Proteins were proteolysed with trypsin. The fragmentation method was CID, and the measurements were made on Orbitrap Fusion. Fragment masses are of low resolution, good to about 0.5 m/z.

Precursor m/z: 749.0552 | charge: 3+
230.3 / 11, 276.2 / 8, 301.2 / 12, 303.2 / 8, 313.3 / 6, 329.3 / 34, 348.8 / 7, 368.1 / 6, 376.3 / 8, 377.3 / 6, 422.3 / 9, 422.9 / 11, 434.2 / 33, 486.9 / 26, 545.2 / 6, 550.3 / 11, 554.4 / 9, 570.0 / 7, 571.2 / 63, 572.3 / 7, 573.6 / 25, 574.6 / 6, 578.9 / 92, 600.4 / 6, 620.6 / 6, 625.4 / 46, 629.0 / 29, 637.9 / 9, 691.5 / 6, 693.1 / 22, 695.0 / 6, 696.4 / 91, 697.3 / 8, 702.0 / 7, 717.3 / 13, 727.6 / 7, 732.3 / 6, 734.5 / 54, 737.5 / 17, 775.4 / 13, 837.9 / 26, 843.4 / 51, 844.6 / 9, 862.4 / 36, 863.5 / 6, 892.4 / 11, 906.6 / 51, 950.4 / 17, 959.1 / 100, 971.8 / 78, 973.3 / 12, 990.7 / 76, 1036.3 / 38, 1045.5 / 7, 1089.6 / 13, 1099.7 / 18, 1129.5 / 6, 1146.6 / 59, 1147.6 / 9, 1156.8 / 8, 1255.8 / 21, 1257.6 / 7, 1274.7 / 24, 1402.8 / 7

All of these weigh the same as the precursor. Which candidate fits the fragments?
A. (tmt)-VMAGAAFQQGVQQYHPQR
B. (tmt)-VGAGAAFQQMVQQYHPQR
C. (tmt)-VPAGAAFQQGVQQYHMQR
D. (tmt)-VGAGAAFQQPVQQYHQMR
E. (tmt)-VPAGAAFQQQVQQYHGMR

Option: C; peptide: (tmt)-VPAGAAFQQGVQQYHMQR. In terms of matched b and y ions, the counts are 6 for A, 5 for B, 28 for C, 14 for D and 16 for E.

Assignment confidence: 99%
Annotation: 959.1 y17^2, 578.9 b10^2, 696.4 b6, 971.8 b16^2 or b8, 990.7 y7, 571.2 y4, 1146.6 y9, 734.5 y5, 843.4 b7, 906.6 b15^2, 625.4 b5, 1036.3 b17^2, 862.4 y6, 329.3 b1, 434.2 y3, 837.9 b14^2 or y14-NH3^2, 573.6 y9^2, 1274.7 y10, 1255.8 b11, 1099.7 b9, 775.4 y12^2, 717.3 y5-NH3, 1089.6 y8, 301.2 a1, 973.3 y7-NH3, 550.3 b9^2, 844.6 b7+i, 554.4 b4, 422.3 b7^2, 1147.6 y9+i, 637.9 y10^2, 1156.8 b10, 303.2 y2, 697.3 b6+i, 572.3 y4+i, 702.0 y11^2, 1402.8 y11, 348.8 b6^2, 1257.6 y10-NH3, 570.0 b10-H2O^2, 313.3 b5^2, 1129.5 y9-NH3, 863.5 y6+i, 368.1 y5^2